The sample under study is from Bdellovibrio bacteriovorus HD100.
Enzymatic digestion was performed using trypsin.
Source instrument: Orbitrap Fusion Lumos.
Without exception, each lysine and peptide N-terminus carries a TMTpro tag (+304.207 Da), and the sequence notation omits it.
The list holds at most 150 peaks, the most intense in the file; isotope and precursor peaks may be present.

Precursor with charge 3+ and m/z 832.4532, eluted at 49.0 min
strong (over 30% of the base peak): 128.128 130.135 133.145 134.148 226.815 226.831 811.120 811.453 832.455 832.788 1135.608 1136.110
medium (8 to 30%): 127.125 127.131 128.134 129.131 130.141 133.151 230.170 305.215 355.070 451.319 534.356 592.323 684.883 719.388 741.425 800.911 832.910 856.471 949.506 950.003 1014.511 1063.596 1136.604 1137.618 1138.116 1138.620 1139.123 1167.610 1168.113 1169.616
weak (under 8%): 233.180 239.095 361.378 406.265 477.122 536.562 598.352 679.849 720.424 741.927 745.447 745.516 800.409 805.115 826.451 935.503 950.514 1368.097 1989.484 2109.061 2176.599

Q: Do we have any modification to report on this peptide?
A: Reportable modification: yes; oxidation on M13.

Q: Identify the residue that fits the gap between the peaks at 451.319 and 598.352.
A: With a residue mass of 147.035, methionine (M) with oxidation matches the gap of 147.033.

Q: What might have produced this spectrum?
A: TADENTKLTEADM(ox)K
How sure: 99%

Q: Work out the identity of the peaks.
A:
m/z 811.120: parent-CH4SO 3+
m/z 134.148: reporter
m/z 832.455: parent 3+
m/z 133.145: reporter
m/z 811.453: parent-CH4SO 3+ iso1
m/z 832.788: parent 3+ iso1
m/z 128.128: reporter
m/z 130.135: reporter
m/z 129.131: reporter
m/z 133.151: reporter
m/z 128.134: reporter
m/z 127.131: reporter
m/z 684.883: b7 2+
m/z 130.141: reporter
m/z 856.471: b10 2+
m/z 741.425: b8 2+
m/z 949.506: b12 2+
m/z 451.319: y1
m/z 592.323: b3
m/z 534.356: y2-CH4SO
m/z 1014.511: y6
m/z 127.125: reporter
m/z 305.215: intact tag
m/z 950.003: b12 2+ iso1
m/z 1063.596: y7-CH4SO
m/z 720.424: y4-CH4SO
m/z 406.265: b1
m/z 598.352: y2
m/z 950.514: y6-CH4SO
m/z 826.451: parent-H2O 3+
m/z 741.927: b8 2+ iso1

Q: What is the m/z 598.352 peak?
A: The ion observed at m/z 598.352 is y2. It represents the last 2 residues (MK), charge 1+.

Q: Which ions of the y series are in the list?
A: y1, y2 and y6.